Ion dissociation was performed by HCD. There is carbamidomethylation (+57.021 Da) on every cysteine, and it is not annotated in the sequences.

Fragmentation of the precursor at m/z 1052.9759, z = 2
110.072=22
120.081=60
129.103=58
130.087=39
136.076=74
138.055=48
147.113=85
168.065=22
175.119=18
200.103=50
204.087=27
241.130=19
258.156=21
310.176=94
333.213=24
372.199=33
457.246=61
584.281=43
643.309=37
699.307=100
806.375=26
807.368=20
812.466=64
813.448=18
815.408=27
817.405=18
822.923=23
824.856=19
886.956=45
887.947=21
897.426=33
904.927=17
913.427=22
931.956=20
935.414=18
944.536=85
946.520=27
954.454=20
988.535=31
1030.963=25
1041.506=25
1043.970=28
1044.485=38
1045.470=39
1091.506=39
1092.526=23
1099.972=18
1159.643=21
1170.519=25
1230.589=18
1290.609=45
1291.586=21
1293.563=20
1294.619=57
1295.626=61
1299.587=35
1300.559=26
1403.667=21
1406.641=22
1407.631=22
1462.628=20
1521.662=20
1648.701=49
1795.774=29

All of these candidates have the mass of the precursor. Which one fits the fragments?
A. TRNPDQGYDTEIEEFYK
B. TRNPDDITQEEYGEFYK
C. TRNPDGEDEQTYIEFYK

Choose B, TRNPDDITQEEYGEFYK.

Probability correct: 0.99
What each peak is:
  147.113 y1
  310.176 y2
  457.246 y3
  643.309 y5
  806.375 y6
  935.414 y7
  1293.563 y10
  1406.641 y11
  1521.662 y12
  258.156 b2
  372.199 b3
  584.281 b5
  699.307 b6
  913.427 b8
  1041.506 b9
  1170.519 b10
  1299.587 b11
  1462.628 b12
  1648.701 b14
  824.856 b14++
  1795.774 b15
  129.103 y1-H2O
  130.087 y1-NH3
  241.130 b2-NH3
  1043.970 precursor-H2O++
  120.081 immonium F
  136.076 immonium Y